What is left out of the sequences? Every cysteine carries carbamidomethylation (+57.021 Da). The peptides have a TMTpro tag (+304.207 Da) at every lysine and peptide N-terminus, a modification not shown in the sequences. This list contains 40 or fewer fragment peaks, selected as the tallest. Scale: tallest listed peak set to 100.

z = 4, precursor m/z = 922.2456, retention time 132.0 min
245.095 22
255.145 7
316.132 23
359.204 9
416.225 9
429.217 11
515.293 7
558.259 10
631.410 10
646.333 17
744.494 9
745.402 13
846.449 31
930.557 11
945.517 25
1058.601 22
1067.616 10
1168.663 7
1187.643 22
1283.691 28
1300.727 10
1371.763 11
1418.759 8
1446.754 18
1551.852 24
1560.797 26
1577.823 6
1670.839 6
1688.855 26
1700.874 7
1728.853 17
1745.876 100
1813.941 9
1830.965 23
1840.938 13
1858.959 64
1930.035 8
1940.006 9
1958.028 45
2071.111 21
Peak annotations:
mz,ion
359.20,y3
416.23,y4
515.29,y5
646.33,y6
745.40,y7
846.45,y8
945.52,y9
1058.60,y10
1187.64,y11
1300.73,y12
1371.76,y13
631.41,b3
744.49,b4
930.56,b6
1067.62,b7
1168.66,b8
1283.69,b9
1446.75,b10
1560.80,b11
1688.86,b12
1745.88,b13
1858.96,b14
1958.03,b15
2071.11,b16
255.15,y2-NH3
1551.85,y15-CH4SO
1670.84,b12-H2O
1728.85,b13-NH3
1840.94,b14-H2O
1940.01,b15-H2O
1577.82,b26-NH3²⁺
1418.76,a10
1830.97,a14
1930.04,a15
245.10,internal PM[+15.9949]
316.13,internal PM[+15.9949]A
429.22,internal LPM[+15.9949]A
558.26,internal PM[+15.9949]ALE
Peptide: VNLIGEHTDYNQGLVLPM[+15.9949]ALELVTVMVGSPR
Estimated probability: 99%
Lower-ranked matches: none
Modifications: oxidation on M18
Calculated mass: 3684.9544 Da
Precursor error: -0.3 ppm
Cleavages seen: 24 of 30
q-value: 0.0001
From protein: Galactokinase (Galk1, Q9R0N0)
Position in protein: 38-68
Order not fixed by the main ion series: V1-L3, G5-E6, P17-M18, S29-R31

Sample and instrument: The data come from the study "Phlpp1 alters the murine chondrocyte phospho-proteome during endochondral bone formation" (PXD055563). Sample organism: Mus musculus. The sample: material: chondrocytes; extract: total protein (unenriched); fraction: 07. For digestion, trypsin was used. Instrument | Orbitrap Fusion Lumos.